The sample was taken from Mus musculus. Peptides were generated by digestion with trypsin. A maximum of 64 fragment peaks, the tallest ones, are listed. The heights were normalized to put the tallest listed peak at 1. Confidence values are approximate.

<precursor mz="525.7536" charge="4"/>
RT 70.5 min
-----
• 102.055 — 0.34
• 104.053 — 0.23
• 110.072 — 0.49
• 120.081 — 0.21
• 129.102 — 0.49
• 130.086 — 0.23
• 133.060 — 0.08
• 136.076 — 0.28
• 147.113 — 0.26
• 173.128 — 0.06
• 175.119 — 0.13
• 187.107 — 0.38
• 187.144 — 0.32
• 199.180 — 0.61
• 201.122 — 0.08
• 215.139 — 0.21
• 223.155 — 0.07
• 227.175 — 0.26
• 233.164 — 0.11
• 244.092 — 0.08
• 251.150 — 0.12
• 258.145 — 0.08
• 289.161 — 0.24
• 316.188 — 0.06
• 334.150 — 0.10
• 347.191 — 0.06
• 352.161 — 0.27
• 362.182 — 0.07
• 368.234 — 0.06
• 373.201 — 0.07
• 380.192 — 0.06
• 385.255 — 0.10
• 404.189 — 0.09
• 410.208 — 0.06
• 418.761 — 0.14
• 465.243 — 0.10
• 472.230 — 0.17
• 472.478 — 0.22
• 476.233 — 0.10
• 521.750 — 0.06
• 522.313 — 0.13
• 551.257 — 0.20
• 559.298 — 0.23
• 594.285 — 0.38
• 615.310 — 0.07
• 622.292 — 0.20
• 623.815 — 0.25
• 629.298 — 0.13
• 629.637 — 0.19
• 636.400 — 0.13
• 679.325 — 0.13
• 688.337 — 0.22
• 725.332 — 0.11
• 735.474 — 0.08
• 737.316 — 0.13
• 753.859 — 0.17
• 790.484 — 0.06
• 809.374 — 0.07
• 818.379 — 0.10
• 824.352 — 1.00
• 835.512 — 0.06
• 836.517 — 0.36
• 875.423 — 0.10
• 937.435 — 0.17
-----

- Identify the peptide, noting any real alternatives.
  DVHLEMEEIRKEDEAEK
Assignment confidence: 99%
Other contenders: none found

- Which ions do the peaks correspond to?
  - 102.055: immonium E
- 104.053: immonium M
- 110.072: immonium H
- 129.102: y1-H2O+
- 130.086: y1-NH3+
- 147.113: y1+
- 187.107: a2+
- 258.145: y2-H2O+
- 334.150: b3-H2O+
- 347.191: y3+
- 352.161: b3+
- 362.182: internal-HLE-H2O
- 373.201: y9+++
- 380.192: internal-HLE
- 465.243: b4+
- 472.230: y15++++
- 472.478: y15++++ M+1
- 476.233: y4+
- 559.298: y9++
- 594.285: b5+
- 615.310: y10-NH3++
- 623.815: y10++
- 629.298: y15+++
- 629.637: y15+++ M+1
- 679.325: y11-H2O++
- 688.337: y11++
- 725.332: b6+
- 753.859: y12++
- 809.374: y13-H2O++
- 818.379: y13++
Likely also present: TLTVLHPLR, 2+, precursor 525.33. Ions: y1+ 175.119, b2+ 215.139, b3+ 316.188, y3+ 385.255, y4+ 522.313, y7+ 835.512